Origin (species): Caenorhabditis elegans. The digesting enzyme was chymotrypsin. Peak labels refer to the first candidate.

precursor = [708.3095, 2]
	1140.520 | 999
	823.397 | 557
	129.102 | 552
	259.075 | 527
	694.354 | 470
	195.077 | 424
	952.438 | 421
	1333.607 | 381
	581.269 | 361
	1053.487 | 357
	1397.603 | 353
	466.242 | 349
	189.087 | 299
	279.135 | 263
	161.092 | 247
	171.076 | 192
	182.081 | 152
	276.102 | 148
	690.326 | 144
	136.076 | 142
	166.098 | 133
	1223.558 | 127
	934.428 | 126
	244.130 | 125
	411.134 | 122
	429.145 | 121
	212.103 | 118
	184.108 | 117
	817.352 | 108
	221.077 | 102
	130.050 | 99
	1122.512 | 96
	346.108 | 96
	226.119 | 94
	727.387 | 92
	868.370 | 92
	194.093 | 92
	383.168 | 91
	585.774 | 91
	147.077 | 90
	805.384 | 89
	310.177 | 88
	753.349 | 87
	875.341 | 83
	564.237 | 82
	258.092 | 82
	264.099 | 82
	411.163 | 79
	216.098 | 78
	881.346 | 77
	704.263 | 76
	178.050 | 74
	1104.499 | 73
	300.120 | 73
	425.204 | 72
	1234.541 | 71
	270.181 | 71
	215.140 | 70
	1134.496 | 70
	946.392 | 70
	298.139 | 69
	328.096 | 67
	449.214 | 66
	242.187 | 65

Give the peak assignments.
182.081 is y1 +Y, 466.242 is y3 +RQ, 581.269 is y4 +D, 694.354 is y5 +I, 823.397 is y6 +E, 952.438 is y7 +E, 1053.487 is y8 +T, 1140.520 is y9 +S, 276.102 is b2 +QM[Oxidation], 1234.541 is b10, 449.214 is y3-NH3, 564.237 is y4-NH3, 805.384 is y6-H2O, 934.428 is y7-H2O, 1122.512 is y9-H2O, 1223.558 is y10-CH4SO, 212.103 is b2-CH4SO, 258.092 is b2-H2O, 259.075 is b2-NH3, 346.108 is b3-NH3, 704.263 is b6-H2O, 161.092 is internal ST-CO, 171.076 is internal ST-H2O, 189.087 is internal ST, 136.076 is immonium Y

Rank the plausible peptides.
QM[Oxidation]STEEIDRQY
Assignment confidence: 0.99

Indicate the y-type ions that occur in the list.
y1, y3, y4, y5, y6, y7, y8 and y9.

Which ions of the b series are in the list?
b2 and b10.

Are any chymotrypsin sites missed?
Count: 0.

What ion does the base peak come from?
The signal at m/z 1140.520 corresponds to y9, namely the last 9 residues (STEEIDRQY), charge 1+.